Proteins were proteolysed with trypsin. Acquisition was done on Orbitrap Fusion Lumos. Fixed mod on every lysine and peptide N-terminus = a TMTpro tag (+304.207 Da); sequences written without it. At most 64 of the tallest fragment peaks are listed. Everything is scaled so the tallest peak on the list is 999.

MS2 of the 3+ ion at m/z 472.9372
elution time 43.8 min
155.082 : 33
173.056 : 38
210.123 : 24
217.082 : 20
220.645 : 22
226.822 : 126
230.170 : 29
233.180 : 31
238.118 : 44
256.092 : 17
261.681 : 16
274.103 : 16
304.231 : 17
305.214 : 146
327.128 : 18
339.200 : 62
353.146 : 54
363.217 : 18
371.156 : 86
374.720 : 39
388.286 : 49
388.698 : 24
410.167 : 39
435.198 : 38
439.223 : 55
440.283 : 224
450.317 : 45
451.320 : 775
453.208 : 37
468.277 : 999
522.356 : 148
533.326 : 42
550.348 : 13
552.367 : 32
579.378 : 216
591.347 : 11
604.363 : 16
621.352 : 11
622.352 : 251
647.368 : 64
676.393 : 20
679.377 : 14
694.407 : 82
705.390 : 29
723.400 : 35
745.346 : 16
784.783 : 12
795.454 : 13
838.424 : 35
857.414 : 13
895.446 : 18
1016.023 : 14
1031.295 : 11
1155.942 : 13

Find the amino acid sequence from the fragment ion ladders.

The precursor has m/z 472.9372 and charge 3+, which gives a neutral mass of 1415.790 Da.

Starting from water plus a proton (19.018), the y series reads from the C-terminus:
y1 451.320: +432.302 = K(+304.21)
y2 522.356: +71.036 = A
y3 579.378: +57.022 = G
y4 694.407: +115.029 = D
y5 795.454: +101.047 = T
From the end of the y ladder to the whole peptide (MH+): 621.34 = a gap, perhaps M + W, after taking off the terminal +304.21

b series, reading in from the N-terminus, initial value a proton (1.007):
b1 468.277: +467.270 = Y with the terminal +304.21
b3 622.352: +154.075 = a gap, perhaps G + P
b4 723.400: +101.048 = T
b5 838.424: +115.024 = D
b6 895.446: +57.022 = G
Gap from the last b ion to MH+ - H2O: 503.34 = a gap, perhaps A + K(+304.21)

Together the steps give Y[gap 154.075]TDGAK, with each open stretch written as its mass.

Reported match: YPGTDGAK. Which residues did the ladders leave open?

- PG: calculated 154.074, observed 154.075
Peptide mass: 1415.791 Da (calculated).

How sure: almost certain
Labelled peaks:
* 155.082 = int. PG
* 173.056 = int. DG
* 217.082 = int. TD
* 256.092 = int. GTD-H2O
* 261.681 = y2^2
* 274.103 = int. GTD
* 305.214 = tag ion
* 371.156 = int. PGTD
* 440.283 = a1
* 451.320 = y1
* 468.277 = b1
* 522.356 = y2
* 579.378 = y3
* 622.352 = b3
* 676.393 = y4-H2O
* 694.407 = y4
* 705.390 = b4-H2O
* 723.400 = b4
* 795.454 = y5
* 838.424 = b5
* 895.446 = b6